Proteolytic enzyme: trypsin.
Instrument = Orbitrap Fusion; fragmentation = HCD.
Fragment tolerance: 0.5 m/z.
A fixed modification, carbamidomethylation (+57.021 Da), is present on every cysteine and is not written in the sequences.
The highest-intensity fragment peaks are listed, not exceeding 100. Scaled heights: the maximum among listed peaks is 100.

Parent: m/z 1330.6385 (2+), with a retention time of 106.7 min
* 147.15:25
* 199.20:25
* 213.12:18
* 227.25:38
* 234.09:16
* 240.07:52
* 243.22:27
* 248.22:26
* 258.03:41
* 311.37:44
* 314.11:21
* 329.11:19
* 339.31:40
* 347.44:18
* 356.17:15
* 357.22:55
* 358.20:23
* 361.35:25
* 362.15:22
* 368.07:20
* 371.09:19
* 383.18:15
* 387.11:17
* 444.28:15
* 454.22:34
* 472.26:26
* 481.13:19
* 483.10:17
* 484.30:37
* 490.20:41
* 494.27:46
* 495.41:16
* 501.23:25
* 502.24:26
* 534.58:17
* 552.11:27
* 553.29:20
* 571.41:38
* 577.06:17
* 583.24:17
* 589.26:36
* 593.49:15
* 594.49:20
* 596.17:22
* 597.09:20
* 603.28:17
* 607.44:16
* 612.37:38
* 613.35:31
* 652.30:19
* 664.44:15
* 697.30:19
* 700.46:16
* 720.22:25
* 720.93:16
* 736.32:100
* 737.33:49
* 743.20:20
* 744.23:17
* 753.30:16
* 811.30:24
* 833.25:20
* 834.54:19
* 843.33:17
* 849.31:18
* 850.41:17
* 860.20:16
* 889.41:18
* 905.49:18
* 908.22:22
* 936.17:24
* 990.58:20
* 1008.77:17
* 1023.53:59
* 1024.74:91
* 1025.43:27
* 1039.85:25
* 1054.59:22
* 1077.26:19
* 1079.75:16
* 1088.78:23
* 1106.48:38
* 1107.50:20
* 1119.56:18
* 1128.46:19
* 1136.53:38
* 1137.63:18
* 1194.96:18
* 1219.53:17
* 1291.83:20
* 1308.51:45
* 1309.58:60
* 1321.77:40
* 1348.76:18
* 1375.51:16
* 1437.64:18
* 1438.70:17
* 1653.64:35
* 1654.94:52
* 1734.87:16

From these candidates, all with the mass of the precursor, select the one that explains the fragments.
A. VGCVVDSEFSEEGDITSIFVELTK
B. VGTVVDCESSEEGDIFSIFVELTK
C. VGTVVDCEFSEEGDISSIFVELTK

C, namely VGTVVDCEFSEEGDISSIFVELTK. Ion matches (b and y): 10 for A, 12 for B and 17 for C.

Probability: 0.99
Fragment ions: y6+ at 736.32, y9+ at 1023.53, b4+ at 357.22, b3-H2O+ at 240.07, y6+ M+1 at 737.33, y12+ at 1308.51, b3+ at 258.03, y4+ at 490.20, precursor-H2O++ at 1321.77, y10+ at 1136.53, b6+ at 571.41, y5+ at 589.26, y15+ at 1653.64, y2+ at 248.22, y1+ at 147.15, a4+ at 329.11, y7+ at 849.31, y10-NH3+ at 1119.56, y13+ at 1437.64, y10+ M+1 at 1137.63, y13+ M+1 at 1438.70, b8+ at 860.20